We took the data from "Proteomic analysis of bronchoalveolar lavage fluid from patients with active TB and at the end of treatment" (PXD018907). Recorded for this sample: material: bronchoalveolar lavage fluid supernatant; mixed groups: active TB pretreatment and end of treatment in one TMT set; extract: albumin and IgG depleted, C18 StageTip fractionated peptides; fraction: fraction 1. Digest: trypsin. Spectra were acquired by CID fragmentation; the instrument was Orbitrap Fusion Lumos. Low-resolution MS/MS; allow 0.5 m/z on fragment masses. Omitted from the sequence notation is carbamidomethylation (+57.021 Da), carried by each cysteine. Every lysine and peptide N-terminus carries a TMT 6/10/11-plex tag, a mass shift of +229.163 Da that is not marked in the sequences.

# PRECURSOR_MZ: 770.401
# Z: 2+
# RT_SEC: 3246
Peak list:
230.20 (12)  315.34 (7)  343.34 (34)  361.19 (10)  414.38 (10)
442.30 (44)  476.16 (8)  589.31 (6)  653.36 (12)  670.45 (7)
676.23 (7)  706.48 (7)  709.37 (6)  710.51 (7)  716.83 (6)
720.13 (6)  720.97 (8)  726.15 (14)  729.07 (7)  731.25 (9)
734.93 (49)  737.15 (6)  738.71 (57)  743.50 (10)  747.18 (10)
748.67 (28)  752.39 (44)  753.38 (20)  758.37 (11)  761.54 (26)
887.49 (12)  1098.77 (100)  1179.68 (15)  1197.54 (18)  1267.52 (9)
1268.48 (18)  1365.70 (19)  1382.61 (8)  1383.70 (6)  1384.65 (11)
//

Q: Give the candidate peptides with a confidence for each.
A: {"LVPNPGQEDADR": "confident"}

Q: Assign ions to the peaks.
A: 361.19 -> y3, 476.16 -> y4, 887.49 -> y8, 1098.77 -> y10, 1197.54 -> y11, 343.34 -> b1, 442.30 -> b2, 653.36 -> b4, 1179.68 -> b9, 1365.70 -> b11, 315.34 -> a1, 414.38 -> a2, 761.54 -> precursor-18^2+

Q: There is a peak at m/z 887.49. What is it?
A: m/z 887.49 is labelled y8, which refers to the last 8 residues (PGQEDADR), charge 1+.

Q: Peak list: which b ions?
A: b1, b2, b4, b9 and b11.